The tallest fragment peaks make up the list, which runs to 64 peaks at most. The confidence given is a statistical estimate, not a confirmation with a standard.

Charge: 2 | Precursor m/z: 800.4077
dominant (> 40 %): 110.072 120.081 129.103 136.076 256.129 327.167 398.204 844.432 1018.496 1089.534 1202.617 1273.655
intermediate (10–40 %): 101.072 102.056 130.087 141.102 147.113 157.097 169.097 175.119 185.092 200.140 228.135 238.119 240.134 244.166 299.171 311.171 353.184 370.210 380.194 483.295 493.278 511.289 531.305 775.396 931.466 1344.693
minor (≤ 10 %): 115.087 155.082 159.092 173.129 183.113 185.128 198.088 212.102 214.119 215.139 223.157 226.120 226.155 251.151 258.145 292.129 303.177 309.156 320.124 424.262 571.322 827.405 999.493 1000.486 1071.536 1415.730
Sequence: SPAAALASSPSEGWLR
Confidence: 99%
Runners-up: none found
Mods: none | Formula: C70H110N20O23 | Precursor error: -2.8 ppm | Share of listed intensity explained: 64% | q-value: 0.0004 | Protein's organism: Homo sapiens
Fragment assignments:
102.056: imm. E
141.102: int(PA-CO)
157.097: a2
159.092: imm. W
169.097: int(PA)
175.119: y1
185.092: b2
185.128: int(AL)
214.119: int(AAA)
228.135: a3
238.119: b3-H2O
240.134: int(PAA)
256.129: b3
299.171: a4
309.156: b4-H2O
311.171: int(PAAA)
327.167: b4
370.210: a5
380.194: b5-H2O
398.204: b5
483.295: a6
493.278: b6-H2O
511.289: b6
531.305: y4
827.405: y7-NH3
844.432: y7
931.466: y8
1000.486: y9-H2O
1018.496: y9
1089.534: y10
1202.617: y11
1273.655: y12
1344.693: y13
1415.730: y14

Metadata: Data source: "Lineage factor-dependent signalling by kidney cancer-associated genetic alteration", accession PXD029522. Species sampled: Homo sapiens. Experimental condition: material: cells; health: clear cell renal cell carcinoma; treatment: anti-HIF2A pull-down. Protease used: trypsin. Fragmentation: HCD; instrument: Q Exactive.